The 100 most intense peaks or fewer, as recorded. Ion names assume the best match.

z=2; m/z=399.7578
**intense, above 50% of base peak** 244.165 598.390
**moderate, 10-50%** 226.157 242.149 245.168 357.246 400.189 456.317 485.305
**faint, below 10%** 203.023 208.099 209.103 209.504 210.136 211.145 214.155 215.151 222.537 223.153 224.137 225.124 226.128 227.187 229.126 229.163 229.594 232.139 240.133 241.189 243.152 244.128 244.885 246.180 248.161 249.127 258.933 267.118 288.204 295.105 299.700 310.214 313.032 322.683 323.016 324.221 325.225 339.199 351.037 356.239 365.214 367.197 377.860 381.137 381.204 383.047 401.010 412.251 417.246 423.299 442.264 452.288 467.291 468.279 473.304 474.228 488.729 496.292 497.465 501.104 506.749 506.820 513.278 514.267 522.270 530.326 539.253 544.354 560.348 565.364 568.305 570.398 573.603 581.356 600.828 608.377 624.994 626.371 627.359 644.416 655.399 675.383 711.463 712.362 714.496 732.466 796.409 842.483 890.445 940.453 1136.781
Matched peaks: y2 +PK at 244.165, y3 +L at 357.246, y4 +Q at 485.305, y5 +L at 598.390, y5++ at 299.700, y6 +I at 711.463, y6++ at 356.239, b4 at 442.264, y4-NH3 at 468.279, y5-NH3 at 581.356, int. LP at 211.145, int. LQ-CO at 214.155, int. LQ at 242.149, int. QLP at 339.199, int. LQLP at 452.288, int. LQ 13C at 243.152, y2 13C at 245.168
Suggested sequence: SILQLPK - 95%
Mods: none
Monoisotopic mass: 797.5011 Da
Intensity explained: 62%
Bonds covered: 5 of 6
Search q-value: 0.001
Source protein: Large ribosomal subunit protein mL57 (MRPL15, P36523)
Species: Saccharomyces cerevisiae
Observed mass: 797.501 Da
Order taken from the database: P6-K7

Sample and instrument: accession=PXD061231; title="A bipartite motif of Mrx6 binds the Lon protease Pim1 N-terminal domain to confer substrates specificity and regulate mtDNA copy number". The sample was prepared from Saccharomyces cerevisiae. Sample conditions: material: mitochondria. The enzyme used for digestion was trypsin. Instrument = impact II. Processing: isotope clusters collapsed and converted to charge 1; other peaks left as measured.